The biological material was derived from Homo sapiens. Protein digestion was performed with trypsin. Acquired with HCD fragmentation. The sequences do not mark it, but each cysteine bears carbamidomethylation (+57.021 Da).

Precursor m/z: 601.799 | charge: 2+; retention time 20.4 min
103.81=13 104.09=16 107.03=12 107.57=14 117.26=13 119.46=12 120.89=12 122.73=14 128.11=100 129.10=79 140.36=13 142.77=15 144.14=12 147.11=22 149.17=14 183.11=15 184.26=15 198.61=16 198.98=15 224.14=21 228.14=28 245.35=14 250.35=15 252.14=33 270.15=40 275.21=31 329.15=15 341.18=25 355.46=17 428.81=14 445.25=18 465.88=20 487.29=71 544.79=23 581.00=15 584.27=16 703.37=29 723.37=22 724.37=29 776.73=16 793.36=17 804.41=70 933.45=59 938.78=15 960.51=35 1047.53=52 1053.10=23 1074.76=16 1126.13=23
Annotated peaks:
mz,ion
128.11,a1
129.10,y1-18
147.11,y1
252.14,b2-18
270.15,b2
275.21,y2
341.18,internal-PDK
487.29,y4
703.37,y6
804.41,y7
933.45,y8
Peptide matches:
#1 [Acetyl]-LNETTDPDKK, confident
Modified residues: acetylation on the N-terminus
Bond coverage: 6 of 9
Protein: Cysteine--tRNA ligase, cytoplasmic (CARS1, P49589)
Species: Homo sapiens
Neutral mass: 1201.583 Da
Order taken from the database: L1-N2, T5-D6, P7-D8